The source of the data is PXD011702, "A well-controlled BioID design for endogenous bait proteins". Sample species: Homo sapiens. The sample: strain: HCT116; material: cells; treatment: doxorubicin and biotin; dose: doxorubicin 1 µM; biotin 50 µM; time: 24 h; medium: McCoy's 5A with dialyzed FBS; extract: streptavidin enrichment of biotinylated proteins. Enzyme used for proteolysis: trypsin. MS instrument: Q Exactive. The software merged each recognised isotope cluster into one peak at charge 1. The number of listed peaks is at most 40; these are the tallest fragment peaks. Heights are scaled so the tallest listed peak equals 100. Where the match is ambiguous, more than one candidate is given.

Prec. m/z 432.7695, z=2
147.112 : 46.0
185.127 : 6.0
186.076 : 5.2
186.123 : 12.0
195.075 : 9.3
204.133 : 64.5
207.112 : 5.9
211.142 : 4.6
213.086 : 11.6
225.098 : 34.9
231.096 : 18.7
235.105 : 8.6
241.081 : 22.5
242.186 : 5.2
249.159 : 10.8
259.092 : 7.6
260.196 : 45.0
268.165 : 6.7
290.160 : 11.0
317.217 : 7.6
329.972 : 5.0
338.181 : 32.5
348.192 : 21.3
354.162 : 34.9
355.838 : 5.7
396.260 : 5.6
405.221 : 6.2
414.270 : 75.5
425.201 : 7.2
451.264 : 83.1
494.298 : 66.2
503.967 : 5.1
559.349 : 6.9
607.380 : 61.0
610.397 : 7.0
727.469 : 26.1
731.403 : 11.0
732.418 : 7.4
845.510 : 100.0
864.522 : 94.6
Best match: HSLIPLGK 99%
Modified residues: none
Elemental formula: C40H69N11O10
Theoretical neutral mass: 863.5229 Da
Precursor mass error: +1.8 ppm
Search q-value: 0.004
Protein's organism: Homo sapiens
Order not shown by the fragments: none
Labelled peaks: y1 (147.112); y2-H2O (186.123); y2 (204.133); b2 (225.098); PLG internal (268.165); y3 (317.217); b3 (338.181); y4-H2O (396.260); y4 (414.270); b4 (451.264); y7 (727.469); prec (864.522)